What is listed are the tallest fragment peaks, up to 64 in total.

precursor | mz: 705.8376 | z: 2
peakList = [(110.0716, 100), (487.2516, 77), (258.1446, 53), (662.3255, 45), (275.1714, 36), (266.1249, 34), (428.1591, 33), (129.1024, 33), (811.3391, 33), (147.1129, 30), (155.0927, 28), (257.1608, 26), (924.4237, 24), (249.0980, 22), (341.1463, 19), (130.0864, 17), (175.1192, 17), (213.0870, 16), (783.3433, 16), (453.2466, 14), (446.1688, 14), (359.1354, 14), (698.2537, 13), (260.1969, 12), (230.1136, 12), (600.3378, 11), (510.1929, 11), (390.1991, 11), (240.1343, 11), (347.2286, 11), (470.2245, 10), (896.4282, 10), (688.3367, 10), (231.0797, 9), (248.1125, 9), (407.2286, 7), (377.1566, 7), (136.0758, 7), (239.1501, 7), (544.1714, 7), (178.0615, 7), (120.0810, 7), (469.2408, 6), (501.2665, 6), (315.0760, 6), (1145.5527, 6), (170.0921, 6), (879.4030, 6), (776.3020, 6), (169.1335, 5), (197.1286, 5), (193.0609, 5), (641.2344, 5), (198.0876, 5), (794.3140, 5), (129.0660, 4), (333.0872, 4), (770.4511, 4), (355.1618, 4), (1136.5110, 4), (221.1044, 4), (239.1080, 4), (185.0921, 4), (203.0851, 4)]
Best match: HQEDMGLLPDQK (confidence 99%)
Precursor error: -0.2 ppm; Explained intensity: 65%; Bond coverage: 9 of 11; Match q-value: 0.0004; Order not shown by the fragments: H1-Q2, E3-D4
Peak annotations: 110.0716 [immonium H], 487.2516 [y4], 258.1446 [y2-NH3], 275.1714 [y2], 266.1249 [b2], 129.1024 [y1-H2O], 811.3391 [b7], 147.1129 [y1], 257.1608 [y2-H2O], 924.4237 [b8], 249.0980 [b2-NH3], 341.1463 [int PDQ], 130.0864 [y1-NH3], 213.0870 [int PD], 783.3433 [a7], 698.2537 [b6], 600.3378 [y5], 510.1929 [b4], 390.1991 [y3], 470.2245 [y4-NH3], 896.4282 [a8], 248.1125 [b2-H2O], 377.1566 [b3-H2O], 469.2408 [y4-H2O], 1145.5527 [y10], 641.2344 [b5], 794.3140 [b7-NH3], 1136.5110 [b10], 185.0921 [int PD-CO]

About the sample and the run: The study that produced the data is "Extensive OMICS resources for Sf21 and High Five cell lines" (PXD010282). Organisms in this study: Spodoptera frugiperda and Trichoplusia ni. The sample: strain: Sf21; material: cells; extract: tryptic peptides, high pH reversed-phase prefractionated; method: MaxQuant Andromeda peak list, HCD FTMS. Proteins were proteolysed with trypsin. Charge deconvolution was applied to those fragments whose charge was readable.